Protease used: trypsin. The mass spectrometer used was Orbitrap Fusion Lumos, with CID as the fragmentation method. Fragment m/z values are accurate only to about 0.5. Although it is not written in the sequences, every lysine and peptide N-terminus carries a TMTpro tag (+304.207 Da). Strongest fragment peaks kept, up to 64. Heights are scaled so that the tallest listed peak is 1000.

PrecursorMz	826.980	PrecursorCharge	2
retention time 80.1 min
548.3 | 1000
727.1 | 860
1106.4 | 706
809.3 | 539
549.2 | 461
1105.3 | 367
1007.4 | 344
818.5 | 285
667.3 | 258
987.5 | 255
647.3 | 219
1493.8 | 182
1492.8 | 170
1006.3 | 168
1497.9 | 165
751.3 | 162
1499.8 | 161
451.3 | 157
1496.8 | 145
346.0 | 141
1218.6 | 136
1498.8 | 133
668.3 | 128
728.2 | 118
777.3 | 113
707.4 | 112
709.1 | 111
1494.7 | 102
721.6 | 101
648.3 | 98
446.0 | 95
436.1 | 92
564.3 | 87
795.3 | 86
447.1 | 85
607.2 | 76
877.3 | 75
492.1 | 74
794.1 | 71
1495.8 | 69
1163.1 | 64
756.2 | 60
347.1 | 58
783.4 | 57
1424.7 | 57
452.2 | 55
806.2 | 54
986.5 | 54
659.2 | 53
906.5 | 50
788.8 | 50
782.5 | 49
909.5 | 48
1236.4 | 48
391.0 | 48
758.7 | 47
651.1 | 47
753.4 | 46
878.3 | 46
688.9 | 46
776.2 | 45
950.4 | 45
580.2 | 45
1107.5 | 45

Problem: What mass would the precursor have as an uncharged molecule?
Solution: It comes to 1651.945 Da, via (m/z − 1.00728) × 2.

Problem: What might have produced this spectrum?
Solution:
1. MGSSPLEVPK (prob. 99%)

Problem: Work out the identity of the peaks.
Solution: 548.3 is y2 | 549.2 is y2 iso1 | 1105.3 is b8 | 667.3 is b4 | 647.3 is y3 | 1006.3 is b7 | 451.3 is y1 | 668.3 is b4 iso1 | 648.3 is y3 iso1 | 436.1 is b1 | 877.3 is b6 | 452.2 is y1 iso1 | 986.5 is y6 | 878.3 is b6 iso1 | 776.2 is y4 | 580.2 is b3

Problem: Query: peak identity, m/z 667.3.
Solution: The ion b4 accounts for m/z 667.3: the first 4 residues (MGSS), charge 1+.

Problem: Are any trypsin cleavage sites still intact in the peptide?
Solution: No missed cleavages.

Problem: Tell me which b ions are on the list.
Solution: b1, b3, b4, b6, b7 and b8.

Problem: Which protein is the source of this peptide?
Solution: Phosphatidylinositol-3,5-bisphosphate 3-phosphatase MTMR14 (MTMR14, Q8NCE2), residues 527 to 536.